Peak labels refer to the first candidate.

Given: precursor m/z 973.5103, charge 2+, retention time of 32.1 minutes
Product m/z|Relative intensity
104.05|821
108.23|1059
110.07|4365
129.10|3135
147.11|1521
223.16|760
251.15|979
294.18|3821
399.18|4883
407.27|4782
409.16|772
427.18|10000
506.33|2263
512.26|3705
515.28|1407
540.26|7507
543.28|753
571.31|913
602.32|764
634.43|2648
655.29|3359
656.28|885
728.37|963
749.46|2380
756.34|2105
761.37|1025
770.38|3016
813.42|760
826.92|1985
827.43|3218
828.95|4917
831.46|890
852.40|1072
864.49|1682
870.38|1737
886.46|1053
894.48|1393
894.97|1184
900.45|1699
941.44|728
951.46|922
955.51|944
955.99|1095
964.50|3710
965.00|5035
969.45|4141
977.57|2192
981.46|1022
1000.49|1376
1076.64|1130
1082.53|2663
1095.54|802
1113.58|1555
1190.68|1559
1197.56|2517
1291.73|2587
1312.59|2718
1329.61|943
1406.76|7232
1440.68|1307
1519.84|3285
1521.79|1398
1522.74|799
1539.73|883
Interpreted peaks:
104.05  Imm-M
110.07  Imm-H
129.10  y1-H2O
147.11  y1
223.16  internal HI-CO
251.15  internal HI
294.18  y2
399.18  a4
407.27  y3
409.16  b4-H2O
427.18  b4
506.33  y4
512.26  a5
540.26  b5
634.43  y5
655.29  b6
749.46  y6
756.34  b7
761.37  b14-H2O++
770.38  b14++
826.92  b15++
827.43  b15++ iso1
828.95  y14++
864.49  y7
870.38  b8
894.48  y15++
900.45  b16++
964.50  parent-H2O++
965.00  parent-NH3++
969.45  b9
977.57  y8
1076.64  y9
1082.53  b10
1190.68  y10
1197.56  b11
1291.73  y11
1312.59  b12
1406.76  y12
1440.68  b13
1519.84  y13
Proposed peptides:
#1 GTMHIDTNVLDDKVLFK: 99%
Modifications: none; Monoisotopic mass: 1944.9979 Da; Explained intensity: 83%; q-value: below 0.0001; Source protein: Glutamate--tRNA ligase (gltX, F0RHB1); Residues: 180-196; Species: Cellulophaga lytica; Precursor neutral mass: 1945.006 Da; Stretches of unproven order: G1-T2

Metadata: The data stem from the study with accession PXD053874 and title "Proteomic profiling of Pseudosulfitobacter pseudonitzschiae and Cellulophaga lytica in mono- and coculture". Species in the dataset: Cellulophaga lytica and Pseudosulfitobacter pseudonitzschiae. Conditions of this sample: material: cells from agar colonies; medium: RMAR agar (1.2% agar). Enzyme used for proteolysis: trypsin. Fragmentation by HCD; spectra measured on Orbitrap Exploris 480.